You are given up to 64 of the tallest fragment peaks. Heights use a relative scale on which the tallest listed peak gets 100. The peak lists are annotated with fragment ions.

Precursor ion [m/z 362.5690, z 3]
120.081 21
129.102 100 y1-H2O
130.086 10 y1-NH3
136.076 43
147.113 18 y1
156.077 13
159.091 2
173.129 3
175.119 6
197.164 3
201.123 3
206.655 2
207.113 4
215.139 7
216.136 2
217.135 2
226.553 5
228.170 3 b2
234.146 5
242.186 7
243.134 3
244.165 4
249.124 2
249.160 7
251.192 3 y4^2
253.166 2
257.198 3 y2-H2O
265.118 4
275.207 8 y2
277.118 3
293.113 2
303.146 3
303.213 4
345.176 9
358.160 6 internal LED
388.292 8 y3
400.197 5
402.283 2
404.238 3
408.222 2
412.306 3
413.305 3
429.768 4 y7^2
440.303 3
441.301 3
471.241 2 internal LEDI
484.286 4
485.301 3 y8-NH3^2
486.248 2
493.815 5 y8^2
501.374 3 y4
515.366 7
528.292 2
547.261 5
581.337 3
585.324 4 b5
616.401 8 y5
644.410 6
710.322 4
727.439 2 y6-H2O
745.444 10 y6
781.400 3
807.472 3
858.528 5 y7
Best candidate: VKLEDILKK
Probability correct: 0.99
Next best: nothing close
Modified residues: none
Molecular formula: C50H92N12O14
Monoisotopic mass: 1084.6856 Da
Mass error: -0.4 ppm
Explained intensity: 47%
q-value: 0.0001
Organism: Fervidobacterium pennivorans
Precursor neutral mass: 1084.685 Da
Order not fixed by the main ion series: none
Another precursor seems to contribute: YIYELVKR/3 at m/z 361.88, with y1 175.119, y2 303.213, y3 402.283, y4 515.366, y5 644.410, y6 807.472

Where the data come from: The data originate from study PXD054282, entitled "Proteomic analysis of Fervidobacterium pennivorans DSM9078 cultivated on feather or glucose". Organism(s): Fervidobacterium pennivorans DSM 9078. The sample: strain: DSM 9078; genome: CP003260. Digestion enzyme: trypsin. MS/MS acquired on Orbitrap Exploris 480.